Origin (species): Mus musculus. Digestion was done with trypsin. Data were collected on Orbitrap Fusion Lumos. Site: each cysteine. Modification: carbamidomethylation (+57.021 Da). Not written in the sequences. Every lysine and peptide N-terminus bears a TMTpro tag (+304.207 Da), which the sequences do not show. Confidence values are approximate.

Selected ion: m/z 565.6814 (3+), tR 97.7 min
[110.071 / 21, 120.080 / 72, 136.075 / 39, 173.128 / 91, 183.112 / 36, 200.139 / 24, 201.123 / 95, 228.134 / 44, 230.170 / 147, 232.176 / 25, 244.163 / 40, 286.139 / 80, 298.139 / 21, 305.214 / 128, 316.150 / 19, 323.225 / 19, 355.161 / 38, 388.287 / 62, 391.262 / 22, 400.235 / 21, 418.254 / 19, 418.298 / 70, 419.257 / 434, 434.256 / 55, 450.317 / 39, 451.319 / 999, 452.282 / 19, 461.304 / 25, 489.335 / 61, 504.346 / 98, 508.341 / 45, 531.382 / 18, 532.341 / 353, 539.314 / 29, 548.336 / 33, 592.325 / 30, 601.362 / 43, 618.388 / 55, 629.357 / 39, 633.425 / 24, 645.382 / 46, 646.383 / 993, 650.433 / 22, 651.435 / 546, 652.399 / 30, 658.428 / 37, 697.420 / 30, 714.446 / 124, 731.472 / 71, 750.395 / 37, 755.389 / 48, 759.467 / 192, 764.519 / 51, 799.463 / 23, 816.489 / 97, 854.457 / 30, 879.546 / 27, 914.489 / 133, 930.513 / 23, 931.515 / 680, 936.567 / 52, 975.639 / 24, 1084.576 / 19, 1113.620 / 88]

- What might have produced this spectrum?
  NINIGDISIK - very high, 99%

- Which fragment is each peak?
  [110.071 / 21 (?), 120.080 / 72 (?), 136.075 / 39 (?), 173.128 / 91 (int IS-CO), 183.112 / 36 (int IS-H2O), 200.139 / 24 (int IN-CO), 201.123 / 95 (int IS), 228.134 / 44 (int IN), 230.170 / 147 (?), 232.176 / 25 (?), 244.163 / 40 (?), 286.139 / 80 (int IGD), 298.139 / 21 (int DIS-H2O), 305.214 / 128 (tag ion), 316.150 / 19 (int DIS), 323.225 / 19 (?), 355.161 / 38 (?), 388.287 / 62 (?), 391.262 / 22 (a1), 400.235 / 21 (?), 418.254 / 19 (?), 418.298 / 70 (?), 419.257 / 434 (b1), 434.256 / 55 (?), 450.317 / 39 (?), 451.319 / 999 (y1), 452.282 / 19 (?), 461.304 / 25 (?), 489.335 / 61 (?), 504.346 / 98 (a2), 508.341 / 45 (?), 531.382 / 18 (?), 532.341 / 353 (b2), 539.314 / 29 (?), 548.336 / 33 (?), 592.325 / 30 (?), 601.362 / 43 (?), 618.388 / 55 (a3), 629.357 / 39 (b3-NH3), 633.425 / 24 (y3-H2O), 645.382 / 46 (?), 646.383 / 993 (b3), 650.433 / 22 (?), 651.435 / 546 (y3), 652.399 / 30 (?), 658.428 / 37 (?), 697.420 / 30 (?), 714.446 / 124 (?), 731.472 / 71 (a4), 750.395 / 37 (?), 755.389 / 48 (?), 759.467 / 192 (b4), 764.519 / 51 (y4), 799.463 / 23 (b5-NH3), 816.489 / 97 (b5), 854.457 / 30 (?), 879.546 / 27 (y5), 914.489 / 133 (b6-NH3), 930.513 / 23 (?), 931.515 / 680 (b6), 936.567 / 52 (y6), 975.639 / 24 (?), 1084.576 / 19 (?), 1113.620 / 88 (b8-H2O)]

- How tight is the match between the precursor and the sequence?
  The calculated m/z equals 565.6814; accordingly, the error equals 0.0 ppm.

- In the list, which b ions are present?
  b1, b2, b3, b4, b5 and b6.